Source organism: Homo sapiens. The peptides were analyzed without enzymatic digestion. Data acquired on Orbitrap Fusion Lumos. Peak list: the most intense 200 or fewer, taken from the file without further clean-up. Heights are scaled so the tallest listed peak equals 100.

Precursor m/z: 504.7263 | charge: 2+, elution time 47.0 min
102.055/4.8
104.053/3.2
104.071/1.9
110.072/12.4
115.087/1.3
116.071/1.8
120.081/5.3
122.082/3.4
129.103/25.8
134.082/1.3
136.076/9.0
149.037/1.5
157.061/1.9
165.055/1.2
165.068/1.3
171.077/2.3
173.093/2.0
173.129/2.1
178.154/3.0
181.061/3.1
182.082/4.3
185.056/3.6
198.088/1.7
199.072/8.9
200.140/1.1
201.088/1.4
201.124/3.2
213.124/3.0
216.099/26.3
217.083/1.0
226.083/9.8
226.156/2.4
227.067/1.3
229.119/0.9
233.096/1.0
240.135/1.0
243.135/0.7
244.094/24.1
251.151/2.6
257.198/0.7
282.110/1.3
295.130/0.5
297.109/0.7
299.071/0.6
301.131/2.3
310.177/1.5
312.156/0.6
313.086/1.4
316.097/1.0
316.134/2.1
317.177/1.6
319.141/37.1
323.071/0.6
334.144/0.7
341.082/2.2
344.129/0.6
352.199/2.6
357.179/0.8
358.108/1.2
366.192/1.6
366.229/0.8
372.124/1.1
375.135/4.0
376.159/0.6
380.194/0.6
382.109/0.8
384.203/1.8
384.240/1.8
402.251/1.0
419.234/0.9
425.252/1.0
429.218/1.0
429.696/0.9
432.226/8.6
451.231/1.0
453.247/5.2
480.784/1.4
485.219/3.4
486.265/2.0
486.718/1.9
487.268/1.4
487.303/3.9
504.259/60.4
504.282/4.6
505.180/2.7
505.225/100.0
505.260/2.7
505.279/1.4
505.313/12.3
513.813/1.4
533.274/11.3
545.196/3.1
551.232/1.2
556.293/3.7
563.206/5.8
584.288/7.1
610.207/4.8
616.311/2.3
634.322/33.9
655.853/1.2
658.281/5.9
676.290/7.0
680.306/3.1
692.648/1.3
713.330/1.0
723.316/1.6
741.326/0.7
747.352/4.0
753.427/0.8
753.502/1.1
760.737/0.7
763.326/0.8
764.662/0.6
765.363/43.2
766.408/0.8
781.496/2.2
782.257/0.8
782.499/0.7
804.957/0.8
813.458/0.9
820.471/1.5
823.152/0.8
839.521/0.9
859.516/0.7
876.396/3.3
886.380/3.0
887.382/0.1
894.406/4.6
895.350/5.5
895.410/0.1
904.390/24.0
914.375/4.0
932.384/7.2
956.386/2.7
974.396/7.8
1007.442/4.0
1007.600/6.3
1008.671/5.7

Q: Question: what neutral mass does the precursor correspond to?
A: Subtract 1.00728 from the m/z and multiply the result by 2: 1007.438 Da.

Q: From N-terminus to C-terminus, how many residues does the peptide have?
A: Residue count: 8.

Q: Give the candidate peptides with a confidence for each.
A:
#1 NEMTTIHY [near certain]

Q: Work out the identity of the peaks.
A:
102.055  imm. E
104.053  imm. M
110.072  imm. H
136.076  imm. Y
182.082  y1
216.099  a2
226.083  b2-H2O
227.067  b2-NH3
233.096  internal MT
244.094  b2
251.151  internal IH
301.131  y2-H2O
316.134  internal MTT-H2O
319.141  y2
334.144  internal MTT
352.199  internal TIH
358.108  b3-NH3
375.135  b3
432.226  y3
453.247  internal TTIH
533.274  y4
616.311  y5-H2O
634.322  y5
747.352  y6-H2O
765.363  y6
876.396  y7-H2O
894.406  y7
895.410  y7 M+1

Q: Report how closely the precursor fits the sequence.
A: Expected m/z 504.7264; deviation -0.2 ppm.

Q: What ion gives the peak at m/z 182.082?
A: The peak at m/z 182.082 comes from y1, that is, the last residue (Y), charge 1+.

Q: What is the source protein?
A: RNA helicase aquarius (AQR, O60306), residues 324 to 331.